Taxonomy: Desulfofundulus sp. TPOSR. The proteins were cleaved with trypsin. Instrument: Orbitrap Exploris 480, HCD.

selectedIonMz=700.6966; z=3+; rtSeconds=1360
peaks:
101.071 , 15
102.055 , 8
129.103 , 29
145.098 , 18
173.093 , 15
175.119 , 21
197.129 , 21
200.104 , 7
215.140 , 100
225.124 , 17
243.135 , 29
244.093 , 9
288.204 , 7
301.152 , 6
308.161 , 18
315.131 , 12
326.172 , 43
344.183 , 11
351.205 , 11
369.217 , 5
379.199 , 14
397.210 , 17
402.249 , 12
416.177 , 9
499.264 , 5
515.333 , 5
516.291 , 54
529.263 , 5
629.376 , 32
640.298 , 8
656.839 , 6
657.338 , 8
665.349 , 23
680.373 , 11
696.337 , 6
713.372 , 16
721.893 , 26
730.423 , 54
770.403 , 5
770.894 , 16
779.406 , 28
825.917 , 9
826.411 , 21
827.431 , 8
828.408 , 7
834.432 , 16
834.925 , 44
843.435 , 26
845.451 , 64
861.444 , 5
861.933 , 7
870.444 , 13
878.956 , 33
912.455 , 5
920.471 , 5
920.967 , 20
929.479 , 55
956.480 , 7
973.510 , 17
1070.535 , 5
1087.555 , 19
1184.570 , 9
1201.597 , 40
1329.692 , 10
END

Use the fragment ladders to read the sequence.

The uncharged mass of the precursor at m/z 700.6966 (3+) is 2099.068 Da.

Reading the y ions from the C-terminus, with water plus a proton (19.018) as the start:
y1 175.119: +156.101 = R
y2 288.204: +113.085 = L/I
y3 402.249: +114.045 = N
y4 516.291: +114.042 = N
y5 629.376: +113.085 = L/I
y6 730.423: +101.047 = T
y7 845.451: +115.028 = D
y8 973.510: +128.059 = Q
y9 1087.555: +114.045 = N
y10 1201.597: +114.042 = N
y11 1329.692: +128.095 = K
Taking the last y ion from MH+ leaves 770.38 = an open gap

From a start of one proton (1.007), the b ions read from the N-terminal end:
b2 243.135: +242.128 = possibly E + L/I, or K + N (order not shown)
b3 344.183: +101.048 = T

Across the two ladders, b 344.183 to the complement of y 1329.692: 427.21 = an open gap

The steps fix <gap 242.128>T<gap 427.21>KNNQDTLNNLR, where a mass stands for residues that they leave open. Any L could be I.

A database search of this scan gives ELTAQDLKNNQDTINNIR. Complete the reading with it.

The gap of 242.128 is EL, calculated 242.127.
The gap of 427.21 is AQDL, calculated 427.207.
Total: 2099.061 Da calculated, 2099.068 Da from the precursor.

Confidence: 0.99
Fragment assignments: a2 = 215.140, y7 = 845.451, y16 2+ = 929.479, y4 = 516.291, y6 = 730.423, y14-NH3 2+ = 834.925, b3-H2O = 326.172, y10 = 1201.597, y15 2+ = 878.956, y5 = 629.376, b2 = 243.135, y13 2+ = 779.406, y14 2+ = 843.435, y12 2+ = 721.893, y11 2+ = 665.349, y1 = 175.119, y16-NH3 2+ = 920.967, y9 = 1087.555, int(TA-CO) = 145.098, y8 = 973.510, b2-H2O = 225.124, b4-H2O = 397.210, y14-H2O 2+ = 834.432, y12-NH3 2+ = 713.372, y13-NH3 2+ = 770.894, int(TA) = 173.093, immonium Q = 101.071, y15-NH3 2+ = 870.444, int(AQD) = 315.131, y3 = 402.249, b3 = 344.183, y11 = 1329.692, y10-NH3 = 1184.570, int(TAQD) = 416.177, int(QD) = 244.093, b6-H2O = 640.298, a1 = 102.055, y11-NH3 2+ isotope = 657.338, y8-NH3 = 956.480, y2 = 288.204, int(AQ) = 200.104, y11-NH3 2+ = 656.839, int(TAQ) = 301.152, y13-H2O 2+ = 770.403, y16-H2O 2+ = 920.471, y9-NH3 = 1070.535, y4-NH3 = 499.264